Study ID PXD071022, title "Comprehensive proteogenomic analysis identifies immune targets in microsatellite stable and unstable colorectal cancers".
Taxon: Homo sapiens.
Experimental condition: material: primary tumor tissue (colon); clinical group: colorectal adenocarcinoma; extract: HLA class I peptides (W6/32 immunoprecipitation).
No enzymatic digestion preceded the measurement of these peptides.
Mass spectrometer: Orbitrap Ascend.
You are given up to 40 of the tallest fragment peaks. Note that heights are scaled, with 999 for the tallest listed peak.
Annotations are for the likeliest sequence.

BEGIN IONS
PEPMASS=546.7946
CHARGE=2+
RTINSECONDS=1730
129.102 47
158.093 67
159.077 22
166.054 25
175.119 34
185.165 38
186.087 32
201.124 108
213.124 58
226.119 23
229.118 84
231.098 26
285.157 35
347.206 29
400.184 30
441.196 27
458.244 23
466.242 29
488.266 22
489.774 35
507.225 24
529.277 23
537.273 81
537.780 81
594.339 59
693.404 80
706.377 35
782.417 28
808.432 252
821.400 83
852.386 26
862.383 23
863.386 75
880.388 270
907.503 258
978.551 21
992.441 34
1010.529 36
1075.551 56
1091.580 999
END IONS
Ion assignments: 175.119 y1 | 466.242 y3 | 594.339 y4 | 693.404 y5 | 347.206 y5²⁺ | 808.432 y6 | 907.503 y7 | 489.774 y8²⁺ | 186.087 b2 | 285.157 b3 | 400.184 b4 | 158.093 a2
Suggested sequence: NAVDVKQYR
Est. probability: 99%
Modifications: none; Monoisotopic mass: 1091.5724 Da; Share of listed intensity explained: 28%; Bond coverage: 7 of 8; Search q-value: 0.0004; Measured neutral mass: 1091.575 Da